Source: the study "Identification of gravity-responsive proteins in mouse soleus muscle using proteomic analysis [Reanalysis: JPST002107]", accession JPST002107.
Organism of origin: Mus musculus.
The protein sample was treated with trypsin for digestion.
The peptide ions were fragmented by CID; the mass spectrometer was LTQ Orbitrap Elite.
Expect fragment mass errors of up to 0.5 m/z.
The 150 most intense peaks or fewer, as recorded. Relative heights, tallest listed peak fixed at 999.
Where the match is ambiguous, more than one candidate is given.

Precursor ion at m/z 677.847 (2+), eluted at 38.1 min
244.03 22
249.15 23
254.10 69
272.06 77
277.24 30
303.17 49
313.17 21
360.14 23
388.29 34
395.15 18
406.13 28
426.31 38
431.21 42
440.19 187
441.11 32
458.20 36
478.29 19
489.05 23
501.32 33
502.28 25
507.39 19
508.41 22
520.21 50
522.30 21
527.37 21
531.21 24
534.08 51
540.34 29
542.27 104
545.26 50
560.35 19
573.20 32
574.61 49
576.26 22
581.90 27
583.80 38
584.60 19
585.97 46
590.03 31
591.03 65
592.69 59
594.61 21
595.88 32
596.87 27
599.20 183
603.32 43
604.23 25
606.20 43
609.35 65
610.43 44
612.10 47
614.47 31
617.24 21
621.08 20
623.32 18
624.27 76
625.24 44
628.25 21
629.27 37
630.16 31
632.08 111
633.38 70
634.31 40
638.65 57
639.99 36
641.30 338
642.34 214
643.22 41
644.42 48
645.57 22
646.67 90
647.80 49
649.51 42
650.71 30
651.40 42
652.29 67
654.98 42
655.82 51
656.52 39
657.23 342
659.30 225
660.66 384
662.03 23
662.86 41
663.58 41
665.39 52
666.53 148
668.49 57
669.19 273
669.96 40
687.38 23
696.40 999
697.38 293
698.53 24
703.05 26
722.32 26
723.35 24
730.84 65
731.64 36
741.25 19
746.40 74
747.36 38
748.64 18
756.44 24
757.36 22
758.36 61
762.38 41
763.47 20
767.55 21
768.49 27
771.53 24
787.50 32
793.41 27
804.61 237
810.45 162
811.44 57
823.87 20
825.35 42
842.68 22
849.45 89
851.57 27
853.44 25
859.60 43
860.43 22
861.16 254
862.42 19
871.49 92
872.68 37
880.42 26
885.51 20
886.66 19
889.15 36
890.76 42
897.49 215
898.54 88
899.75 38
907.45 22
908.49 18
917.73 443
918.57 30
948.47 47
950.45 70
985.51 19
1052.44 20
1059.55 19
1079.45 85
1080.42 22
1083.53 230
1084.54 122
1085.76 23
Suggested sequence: [Carbamidomethyl]-ITWSNPPAQGAR
How sure: 80%
Runners-up: something else - 20%
Observed mass: 1353.679 Da
Fragment assignments: 303.17 = y3 | 431.21 = y4 | 440.19 = b3-H2O | 441.11 = b3-H2O isotope | 458.20 = b3 | 502.28 = y5 | 542.27 = y10(2+) | 545.26 = b4 | 599.20 = y6 | 641.30 = b5-H2O | 659.30 = b5 | 669.19 = p-H2O(2+) | 696.40 = y7 | 697.38 = y7 isotope | 756.44 = b6 | 793.41 = y8-NH3 | 810.45 = y8 | 811.44 = y8 isotope | 853.44 = b7 | 897.49 = y9 | 898.54 = y9 isotope | 907.45 = b8-NH3 | 1052.44 = b9 | 1083.53 = y10 | 1084.54 = y10 isotope